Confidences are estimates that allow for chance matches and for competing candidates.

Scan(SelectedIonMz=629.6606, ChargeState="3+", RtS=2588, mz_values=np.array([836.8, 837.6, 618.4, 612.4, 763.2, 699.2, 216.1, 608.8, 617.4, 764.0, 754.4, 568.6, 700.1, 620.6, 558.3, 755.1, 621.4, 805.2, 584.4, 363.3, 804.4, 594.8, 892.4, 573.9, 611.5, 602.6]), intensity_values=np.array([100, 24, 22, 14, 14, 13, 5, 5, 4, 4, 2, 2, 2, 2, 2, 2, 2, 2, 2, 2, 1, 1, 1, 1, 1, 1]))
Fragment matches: 617.4 (y11^2); 699.2 (y12^2 +Y); 763.2 (y13^2 +Q); 836.8 (y14^2 +F); 558.3 (y14^3); 216.1 (b2 +SQ)
Rank 1: SQFQYSSTM(+15.99)QVPVLKK
Conf.: fairly confident
Alternative assignments: none close
Modifications: oxidation on M9
Monoisotopic mass: 1885.9608 Da
Share of listed intensity explained: 60%
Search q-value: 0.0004
From protein: Large ribosomal subunit protein uL5 (rplE, Q8A488)
Location: 21-36
Protein's organism: Bacteroides thetaiotaomicron
Order not fixed by the main ion series: S1-Q2, S6-K16

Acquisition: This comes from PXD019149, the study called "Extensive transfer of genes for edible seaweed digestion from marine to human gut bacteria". The sample was taken from Bacteroides thetaiotaomicron. Recorded for this sample: strain: 3731. Cleavage enzyme: trypsin. The mass spectrometer used was LTQ Orbitrap Classic, with CID as the fragmentation method. Fragments were measured at unit resolution, so match them within 0.5 m/z.